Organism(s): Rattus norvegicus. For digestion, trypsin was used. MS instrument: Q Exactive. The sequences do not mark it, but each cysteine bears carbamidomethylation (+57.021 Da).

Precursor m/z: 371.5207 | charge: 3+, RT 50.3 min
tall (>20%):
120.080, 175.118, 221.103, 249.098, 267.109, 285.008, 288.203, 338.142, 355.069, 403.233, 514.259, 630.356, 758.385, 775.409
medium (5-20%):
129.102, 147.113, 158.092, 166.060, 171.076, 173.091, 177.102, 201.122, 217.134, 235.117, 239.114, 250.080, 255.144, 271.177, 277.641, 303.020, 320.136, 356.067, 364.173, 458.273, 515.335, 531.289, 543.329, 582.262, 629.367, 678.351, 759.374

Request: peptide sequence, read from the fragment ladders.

For precursor m/z 371.5207 and charge 3+: neutral mass 1111.540 Da.

The y-ion series, read from the C-terminus, with a start of 19.018 (water plus a proton):
y1 175.118: +156.100 = R
y2 288.203: +113.085 = L/I
y3 403.233: +115.030 = D
y4 531.289: +128.056 = Q
y5 678.351: +147.062 = F
y6 775.409: +97.058 = P
Intact peptide (MH+) less the final y ion: 337.14 = an open gap

b series read N-terminus first; origin at a proton (1.007):
b? 338.142: +337.135 = an open gap
b? 582.262: +244.120 = maybe F + P, or L/I + M; order not shown

So far the sequence reads {337.135}PFQDLR, with masses in place of the unread parts. Read L as L or I.

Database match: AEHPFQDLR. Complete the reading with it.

The gap of 337.135 is AEH, calculated 337.139.
The peptide's calculated mass is 1111.541 Da.

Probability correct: 0.99
Fragment assignments:
175.12,y1
288.20,y2
403.23,y3
531.29,y4
678.35,y5
775.41,y6
338.14,b3
582.26,b5
158.09,y1-NH3
271.18,y2-NH3
514.26,y4-NH3
758.39,y6-NH3
320.14,b3-H2O
173.09,a2
235.12,int(HP)
239.11,int(EH-CO)
249.10,int(EH-H2O)
267.11,int(EH)
120.08,F immonium